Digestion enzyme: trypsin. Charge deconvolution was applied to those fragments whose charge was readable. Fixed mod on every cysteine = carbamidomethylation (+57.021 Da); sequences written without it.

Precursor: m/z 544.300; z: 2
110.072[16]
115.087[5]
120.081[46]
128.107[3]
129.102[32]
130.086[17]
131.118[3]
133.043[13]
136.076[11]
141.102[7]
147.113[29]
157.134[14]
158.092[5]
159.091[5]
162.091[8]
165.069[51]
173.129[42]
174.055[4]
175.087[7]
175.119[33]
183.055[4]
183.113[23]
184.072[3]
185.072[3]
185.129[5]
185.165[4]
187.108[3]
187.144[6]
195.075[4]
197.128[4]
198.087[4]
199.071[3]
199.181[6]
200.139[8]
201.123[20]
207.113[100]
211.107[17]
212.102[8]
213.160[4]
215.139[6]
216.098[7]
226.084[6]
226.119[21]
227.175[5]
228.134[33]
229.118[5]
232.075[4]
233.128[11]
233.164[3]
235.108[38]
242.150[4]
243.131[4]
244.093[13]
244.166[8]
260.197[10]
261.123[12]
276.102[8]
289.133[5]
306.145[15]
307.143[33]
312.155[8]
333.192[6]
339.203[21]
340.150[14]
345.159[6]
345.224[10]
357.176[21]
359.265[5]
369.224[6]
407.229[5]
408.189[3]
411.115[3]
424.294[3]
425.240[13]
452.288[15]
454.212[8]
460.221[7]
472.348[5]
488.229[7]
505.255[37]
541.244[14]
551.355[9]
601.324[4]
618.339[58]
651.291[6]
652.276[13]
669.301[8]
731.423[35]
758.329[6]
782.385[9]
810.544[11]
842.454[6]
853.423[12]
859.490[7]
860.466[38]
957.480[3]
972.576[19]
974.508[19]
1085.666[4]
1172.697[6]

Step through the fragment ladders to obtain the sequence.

Charge 2+ and m/z 544.300 put the neutral mass of the precursor at 1086.585 Da.

Series: y; read from: C-terminus; start: water plus a proton (19.018):
y1 175.119: +156.101 = R
y3 345.224: +170.105 = possibly A + V, or G + L/I
y4 505.255: +160.031 = C(+57.02)
y5 618.339: +113.084 = L/I
y6 731.423: +113.084 = L/I
y7 860.466: +129.043 = E
y8 974.508: +114.042 = N
From the final y ion to the whole peptide (MH+): 113.08 = L/I

Reading from the N-terminal end, the b series starts at a proton (1.007):
b2 228.134: +227.127 = possibly A + R, or L/I + N, or Q + V
b3 357.176: +129.042 = E

Result: LNELLC(170.105 Da)R, incomplete where a mass is shown. Each L may be isoleucine.

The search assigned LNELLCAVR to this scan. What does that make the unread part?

The gap of 170.105 is AV, calculated 170.106.
Total: 1086.586 Da calculated, 1086.585 Da from the precursor.

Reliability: 99%
Ion assignments:
133.043,imm C(cam)
158.092,y1-NH3
175.119,y1
200.139,a2
211.107,b2-NH3
228.134,b2
340.150,b3-NH3
345.159,int. LCA
345.224,y3
357.176,b3
488.229,y4-NH3
505.255,y4
618.339,y5
731.423,y6
842.454,y7-H2O
860.466,y7
957.480,y8-NH3
974.508,y8